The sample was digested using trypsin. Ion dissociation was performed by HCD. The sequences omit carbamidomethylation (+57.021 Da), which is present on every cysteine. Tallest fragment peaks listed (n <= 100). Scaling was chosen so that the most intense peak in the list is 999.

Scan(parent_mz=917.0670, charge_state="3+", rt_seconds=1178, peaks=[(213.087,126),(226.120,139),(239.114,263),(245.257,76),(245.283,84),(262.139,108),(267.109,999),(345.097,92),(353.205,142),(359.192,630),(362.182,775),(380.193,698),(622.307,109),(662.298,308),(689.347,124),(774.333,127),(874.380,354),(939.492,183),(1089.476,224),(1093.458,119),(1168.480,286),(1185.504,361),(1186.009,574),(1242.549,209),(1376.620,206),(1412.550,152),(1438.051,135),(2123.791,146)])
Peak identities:
262.139	y2
359.192	y3
662.298	y6
874.380	y8
1089.476	y10
1376.620	y13
1185.504	y22++
267.109	b2
380.193	b3
774.333	b14++
362.182	b3-H2O
239.114	a2
213.087	int. PD
226.120	int. PQ
1186.009	y22++ M+1
ID: HEIPQEENDSGHSSINTPDSSEPDK - 0.90
Modifications: none
Chemical formula: C111H169N33O49
Monoisotopic mass: 2748.1747 Da
Mass error: +1.6 ppm
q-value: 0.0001
Observed mass: 2748.179 Da
Order not fixed by the main ion series: H1-E2, P4-H12, N16-T17, P18-D19, S20-E22, D24-K25